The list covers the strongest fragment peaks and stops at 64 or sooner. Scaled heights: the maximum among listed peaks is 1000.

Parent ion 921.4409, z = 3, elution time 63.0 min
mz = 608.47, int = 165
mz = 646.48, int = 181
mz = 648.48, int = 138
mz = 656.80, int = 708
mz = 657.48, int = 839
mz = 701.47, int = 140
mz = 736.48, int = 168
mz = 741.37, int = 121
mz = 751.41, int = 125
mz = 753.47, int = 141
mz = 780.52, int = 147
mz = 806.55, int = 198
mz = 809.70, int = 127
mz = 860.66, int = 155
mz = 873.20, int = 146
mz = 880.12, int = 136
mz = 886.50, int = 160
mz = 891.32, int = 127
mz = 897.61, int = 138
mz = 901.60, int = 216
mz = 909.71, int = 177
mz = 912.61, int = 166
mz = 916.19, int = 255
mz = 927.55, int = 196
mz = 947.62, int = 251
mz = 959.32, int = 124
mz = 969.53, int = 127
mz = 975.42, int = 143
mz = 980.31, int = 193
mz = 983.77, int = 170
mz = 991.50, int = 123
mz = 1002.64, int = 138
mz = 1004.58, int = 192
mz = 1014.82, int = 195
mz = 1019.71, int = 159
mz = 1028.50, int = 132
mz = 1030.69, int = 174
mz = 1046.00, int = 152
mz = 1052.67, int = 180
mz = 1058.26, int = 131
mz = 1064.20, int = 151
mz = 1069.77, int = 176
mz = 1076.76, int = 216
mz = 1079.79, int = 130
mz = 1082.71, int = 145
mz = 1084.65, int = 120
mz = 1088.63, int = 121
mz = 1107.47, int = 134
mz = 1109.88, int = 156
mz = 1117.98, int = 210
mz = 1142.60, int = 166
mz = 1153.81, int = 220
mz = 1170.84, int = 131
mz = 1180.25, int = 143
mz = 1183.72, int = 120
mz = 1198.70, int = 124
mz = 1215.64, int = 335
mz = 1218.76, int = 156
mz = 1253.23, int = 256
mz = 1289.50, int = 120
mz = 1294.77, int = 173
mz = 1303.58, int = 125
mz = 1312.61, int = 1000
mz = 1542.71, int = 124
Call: FSC[Carbamidomethyl]EPAGGLTSLTEPPNGPGFGVRSDL [90%]
PTMs: carbamidomethylation on C3
Chemical formula: C120H184N32O41S
Calculated monoisotopic mass: 2761.3017 Da
Cleavages seen: 6 of 26
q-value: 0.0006
Protein's organism: Pogona vitticeps
Residues the ladder does not order: F1-S11, L12-E14, P16-N17, P19-F21, G22-L27
Matched peaks: 1312.61 is y13 | 656.80 is y13^2+ | 1215.64 is y12 | 947.62 is y9 | 1004.58 is y10 | 646.48 is y6 | 608.47 is y12^2+ | 880.12 is b17^2+ | 1107.47 is b11 | 1198.70 is y12-17

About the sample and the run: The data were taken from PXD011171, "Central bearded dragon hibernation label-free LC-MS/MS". This sample is of Pogona vitticeps origin. Enzymatic digestion was performed using trypsin. Data acquired on Orbitrap Fusion Lumos. Expect fragment mass errors of up to 0.5 m/z.